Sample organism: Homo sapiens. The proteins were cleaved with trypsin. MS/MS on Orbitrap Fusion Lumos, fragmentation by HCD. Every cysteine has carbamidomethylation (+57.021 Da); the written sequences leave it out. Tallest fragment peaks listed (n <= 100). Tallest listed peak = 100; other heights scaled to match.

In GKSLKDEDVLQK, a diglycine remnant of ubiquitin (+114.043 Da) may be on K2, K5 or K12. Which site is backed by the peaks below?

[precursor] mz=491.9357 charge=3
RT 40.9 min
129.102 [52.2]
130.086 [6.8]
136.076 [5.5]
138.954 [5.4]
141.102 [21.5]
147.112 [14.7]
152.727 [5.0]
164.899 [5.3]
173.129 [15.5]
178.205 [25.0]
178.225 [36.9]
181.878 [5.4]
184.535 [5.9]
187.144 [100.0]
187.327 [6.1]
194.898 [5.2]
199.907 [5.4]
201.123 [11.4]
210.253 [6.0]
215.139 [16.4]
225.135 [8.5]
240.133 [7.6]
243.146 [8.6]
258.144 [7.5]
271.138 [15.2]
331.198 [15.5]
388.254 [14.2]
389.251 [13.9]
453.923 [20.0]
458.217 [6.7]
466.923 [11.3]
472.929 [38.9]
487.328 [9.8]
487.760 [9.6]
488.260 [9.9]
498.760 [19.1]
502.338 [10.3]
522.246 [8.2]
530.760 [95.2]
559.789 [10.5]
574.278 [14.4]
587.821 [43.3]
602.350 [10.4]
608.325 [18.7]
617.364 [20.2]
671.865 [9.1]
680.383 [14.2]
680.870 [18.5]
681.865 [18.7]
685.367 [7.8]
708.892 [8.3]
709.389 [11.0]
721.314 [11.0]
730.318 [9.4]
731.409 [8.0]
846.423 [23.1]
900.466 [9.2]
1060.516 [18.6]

Localized to K2: GK(gg)SLKDEDVLQK. The ion evidence from y8(2+) at 487.760 and y10(2+) at 587.821 matches a modified K2 and not a modification on K5. K2, not K12, is consistent with y1 at 147.112, y10(2+) at 587.821 and y7 at 846.423.

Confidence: confident
Ions assigned:
129.102  y1-H2O
130.086  y1-NH3
147.112  y1
258.144  y2-NH3
388.254  y3
472.929  y11(3+)
487.328  y4
487.760  y8(2+)
488.260  y8(2+)+i
587.821  y10(2+)
602.350  y5
708.892  y11(2+)
709.389  y11(2+)+i
846.423  y7